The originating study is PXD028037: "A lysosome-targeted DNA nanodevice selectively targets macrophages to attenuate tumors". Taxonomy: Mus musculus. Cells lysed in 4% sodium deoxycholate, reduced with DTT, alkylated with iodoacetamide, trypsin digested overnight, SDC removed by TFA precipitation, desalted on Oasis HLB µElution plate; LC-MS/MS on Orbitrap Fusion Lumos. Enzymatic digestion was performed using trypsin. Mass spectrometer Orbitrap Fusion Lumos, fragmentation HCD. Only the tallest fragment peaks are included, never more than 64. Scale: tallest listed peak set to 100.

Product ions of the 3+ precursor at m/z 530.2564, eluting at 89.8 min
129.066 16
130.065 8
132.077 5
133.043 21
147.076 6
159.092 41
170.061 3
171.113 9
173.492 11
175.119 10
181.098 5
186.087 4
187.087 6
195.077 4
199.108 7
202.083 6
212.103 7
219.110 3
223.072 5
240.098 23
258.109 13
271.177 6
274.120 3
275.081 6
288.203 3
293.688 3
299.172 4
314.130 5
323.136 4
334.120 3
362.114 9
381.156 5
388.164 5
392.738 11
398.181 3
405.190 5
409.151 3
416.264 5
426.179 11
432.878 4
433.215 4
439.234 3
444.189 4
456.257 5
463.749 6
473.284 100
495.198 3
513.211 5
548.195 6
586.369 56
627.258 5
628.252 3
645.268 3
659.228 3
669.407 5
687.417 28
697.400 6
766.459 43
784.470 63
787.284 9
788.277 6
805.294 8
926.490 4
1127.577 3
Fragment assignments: y1 +R (175.119) | y2 +I (288.203) | y3 +Q (416.264) | y4 +G (473.284) | y5 +I (586.369) | y5^2 (293.688) | y6 +T (687.417) | y7 +P (784.470) | y7^2 (392.738) | b2 +EQ (258.109) | b3 +W (444.189) | b5 +SN (645.268) | b6 +C(cam) (805.294) | y2-NH3 (271.177) | y4-NH3 (456.257) | y6-H2O (669.407) | y7-H2O (766.459) | y8-H2O (926.490) | y8-H2O^2 (463.749) | b2-H2O (240.098) | b3-H2O (426.179) | b4-H2O (513.211) | b5-H2O (627.258) | b6-H2O (787.284) | int(IG) (171.113) | int(PT-H2O) (181.098) | int(GQ) (186.087) | int(PT) (199.108) | int(SN) (202.083) | int(WS) (274.120) | int(NC(cam)) (275.081) | int(IGQ) (299.172) | int(SNC(cam)) (362.114) | int(WSN) (388.164) | int(WSNC(cam)) (548.195) | imm. C(cam) (133.043) | imm. W (159.092)
Proposed peptide: EQWSNC(cam)PTIGQIR
Confidence in the match: firm
Alternative assignments: none close
PTMs: carbamidomethylation on C6
Chemical formula: C67H105N21O22S
Monoisotopic mass: 1587.7464 Da
Precursor error: +0.6 ppm
Bonds covered: 10 of 12
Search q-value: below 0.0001
Source protein: Cathepsin B (Ctsb, P10605)
Species: Mus musculus
Observed mass: 1587.747 Da
Residues whose order the peaks leave open: E1-Q2, S4-N5